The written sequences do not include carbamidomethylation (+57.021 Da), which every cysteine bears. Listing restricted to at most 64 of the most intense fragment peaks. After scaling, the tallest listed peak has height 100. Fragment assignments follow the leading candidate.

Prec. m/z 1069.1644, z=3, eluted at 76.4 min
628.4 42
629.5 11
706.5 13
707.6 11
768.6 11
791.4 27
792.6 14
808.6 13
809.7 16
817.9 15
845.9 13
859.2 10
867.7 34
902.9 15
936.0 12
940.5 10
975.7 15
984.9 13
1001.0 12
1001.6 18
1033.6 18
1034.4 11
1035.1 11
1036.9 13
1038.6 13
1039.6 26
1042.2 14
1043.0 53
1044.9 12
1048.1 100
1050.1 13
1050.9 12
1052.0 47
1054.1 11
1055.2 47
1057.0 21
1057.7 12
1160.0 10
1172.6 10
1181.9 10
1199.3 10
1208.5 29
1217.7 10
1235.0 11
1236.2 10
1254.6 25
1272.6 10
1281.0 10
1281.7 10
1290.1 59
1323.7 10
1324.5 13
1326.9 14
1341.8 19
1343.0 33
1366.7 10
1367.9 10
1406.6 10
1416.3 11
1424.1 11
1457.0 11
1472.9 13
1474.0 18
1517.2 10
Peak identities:
| m/z | ion |
|---|---|
| 628.4 | y6 |
| 791.4 | y7 |
| 1039.6 | y9 |
| 1254.6 | y12 |
| 1341.8 | y13 |
| 1472.9 | y14 |
| 936.0 | y18^2 |
| 1172.6 | b9 |
| 1406.6 | b11 |
| 867.7 | b14^2 |
| 1033.6 | b18^2 |
| 1290.1 | b22^2 |
| 1366.7 | b24^2 |
| 1323.7 | y13-H2O |
| 1208.5 | b21^2 or y22-H2O^2 |
| 629.5 | y6 M+1 |
Leading candidate: CDIDIRK(+43.01)DLYANNVMSGGTTM(+15.99)YPGIADR (long shot, 20%); or (+43.01)-CDIDIRKDLYANNVMSGGTTM(+15.99)YPGIADR (long shot, 10%)
The peaks do not settle the modification site.
Neutral mass: 3204.471 Da

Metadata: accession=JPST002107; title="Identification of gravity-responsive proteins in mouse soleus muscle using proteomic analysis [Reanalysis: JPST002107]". Organism of origin: Mus musculus. Conditions of this sample: strain: C57BL/6J; material: soleus muscle; treatment: hindlimb unloading. Protein cleavage by trypsin. Mass spectrometer: LTQ Orbitrap Elite. Fragment masses are of low resolution, good to about 0.5 m/z.